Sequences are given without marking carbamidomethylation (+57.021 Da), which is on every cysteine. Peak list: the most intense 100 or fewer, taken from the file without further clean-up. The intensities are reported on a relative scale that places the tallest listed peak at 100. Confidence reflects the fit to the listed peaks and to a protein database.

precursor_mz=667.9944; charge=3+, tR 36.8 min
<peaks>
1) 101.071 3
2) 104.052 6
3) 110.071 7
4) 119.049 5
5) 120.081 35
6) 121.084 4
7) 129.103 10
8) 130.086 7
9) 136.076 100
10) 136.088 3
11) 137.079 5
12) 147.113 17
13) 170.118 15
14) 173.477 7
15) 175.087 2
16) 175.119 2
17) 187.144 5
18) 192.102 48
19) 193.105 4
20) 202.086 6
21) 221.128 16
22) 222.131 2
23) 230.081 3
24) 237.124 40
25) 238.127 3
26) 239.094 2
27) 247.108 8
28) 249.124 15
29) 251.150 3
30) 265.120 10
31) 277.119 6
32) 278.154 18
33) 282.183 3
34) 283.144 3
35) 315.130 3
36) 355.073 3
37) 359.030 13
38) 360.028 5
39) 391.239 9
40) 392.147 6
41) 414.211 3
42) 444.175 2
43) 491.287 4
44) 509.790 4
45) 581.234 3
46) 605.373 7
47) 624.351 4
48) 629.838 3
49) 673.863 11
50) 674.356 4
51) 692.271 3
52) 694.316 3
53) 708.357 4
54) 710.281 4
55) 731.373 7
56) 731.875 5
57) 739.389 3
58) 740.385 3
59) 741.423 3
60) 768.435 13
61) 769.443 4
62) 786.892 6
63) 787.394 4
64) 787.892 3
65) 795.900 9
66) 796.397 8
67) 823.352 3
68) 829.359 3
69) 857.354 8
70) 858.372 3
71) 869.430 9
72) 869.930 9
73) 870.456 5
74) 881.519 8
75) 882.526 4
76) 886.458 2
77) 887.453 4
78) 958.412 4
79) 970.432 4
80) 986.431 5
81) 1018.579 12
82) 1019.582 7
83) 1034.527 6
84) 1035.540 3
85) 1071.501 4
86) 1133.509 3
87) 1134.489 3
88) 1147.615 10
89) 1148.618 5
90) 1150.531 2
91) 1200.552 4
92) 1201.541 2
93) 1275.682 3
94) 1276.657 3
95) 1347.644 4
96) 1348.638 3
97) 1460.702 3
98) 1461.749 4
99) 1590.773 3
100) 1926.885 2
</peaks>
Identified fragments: 147.113 y1 +K; 278.154 y2 +M; 391.239 y3 +L; 605.373 y4 +K[+86.0368]; 768.435 y5 +Y; 881.519 y6 +I; 1018.579 y7 +H; 509.790 y7^2; 1147.615 y8 +E; 1275.682 y9 +Q; 673.863 y10^2 +A; 1461.749 y11 +D; 731.373 y11^2; 1590.773 y12 +E; 795.900 y12^2; 869.430 y13^2 +F; 265.120 b2 +YT; 129.103 y1-18; 130.086 y1-17; 629.838 y9-17^2; 786.892 y12-18^2; 247.108 b2-18; 237.124 a2; 221.128 internal-TF-28; 249.124 internal-TF; 251.150 internal-HI; 277.119 internal-FE; 315.130 internal-DAQ; 392.147 internal-FED; 444.175 internal-EDAQ; 491.287 internal-IYK[+86.0368]; 101.071 immonium Q; 104.052 immonium M; 110.071 immonium H; 120.081 immonium F; 136.076 immonium Y; 121.084 immonium F+i; 137.079 immonium Y+i; 222.131 internal-TF-28+i; 238.127 a2+i; 731.875 y11^2+i; 769.443 y5+i; 787.394 y12-18^2+i; 787.892 y12-18^2+2i; 796.397 y12^2+i; 869.930 y13^2+i; 882.526 y6+i; 1019.582 y7+i; 1148.618 y8+i
Possible identities:
1. YTFEDAQEHIYK[+86.0368]LMK (90%)
Formula: C92H136N20O28S | Precursor mass error: +3.0 ppm | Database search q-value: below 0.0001 | Observed mass: 2000.961 Da | Residues the ladder does not order: Y1-T2

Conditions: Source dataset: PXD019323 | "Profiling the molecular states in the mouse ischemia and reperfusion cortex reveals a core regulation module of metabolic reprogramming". Sample from Mus musculus. Proteins were subjected to digestion with trypsin. Spectra were recorded on Q Exactive Plus using HCD fragmentation.